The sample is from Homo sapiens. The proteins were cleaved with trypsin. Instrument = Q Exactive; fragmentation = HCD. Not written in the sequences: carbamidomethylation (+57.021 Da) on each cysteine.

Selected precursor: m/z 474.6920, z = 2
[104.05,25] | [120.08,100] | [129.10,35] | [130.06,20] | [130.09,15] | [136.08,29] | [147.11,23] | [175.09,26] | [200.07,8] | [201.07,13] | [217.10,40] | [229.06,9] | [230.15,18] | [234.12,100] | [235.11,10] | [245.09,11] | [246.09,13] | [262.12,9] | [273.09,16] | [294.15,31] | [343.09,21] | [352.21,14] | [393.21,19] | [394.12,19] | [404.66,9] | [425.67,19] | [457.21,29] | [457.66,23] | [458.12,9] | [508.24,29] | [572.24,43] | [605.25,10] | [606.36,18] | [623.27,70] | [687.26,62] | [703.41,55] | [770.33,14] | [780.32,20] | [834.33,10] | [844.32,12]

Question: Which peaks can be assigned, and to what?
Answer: 120.08 [imm F], 234.12 [a2], 623.27 [y5-CH4SO], 687.26 [y5], 572.24 [y4], 129.10 [y1-H2O], 294.15 [y2], 508.24 [y4-CH4SO], 136.08 [imm Y], 457.21 [y3], 104.05 [imm M], 147.11 [y1], 394.12 [internal DDY], 393.21 [y3-CH4SO], 230.15 [y2-CH4SO], 130.09 [y1-NH3], 770.33 [y6-CH4SO], 245.09 [b2-NH3], 834.33 [y6], 262.12 [b2]

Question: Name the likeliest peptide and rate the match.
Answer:
1) NFDDYM(ox)K 0.99

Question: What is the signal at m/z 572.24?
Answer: You are looking at y4 at m/z 572.24, which corresponds to the last 4 residues (DYMK), charge 1+.

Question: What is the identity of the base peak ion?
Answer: Ion imm F is the peak at m/z 120.08: the immonium ion of phenylalanine.

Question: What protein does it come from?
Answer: Fatty acid-binding protein, heart (FABP3, P05413), residues 16 to 22 (not unique: other genes encoding it, 2).

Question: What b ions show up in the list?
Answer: b2.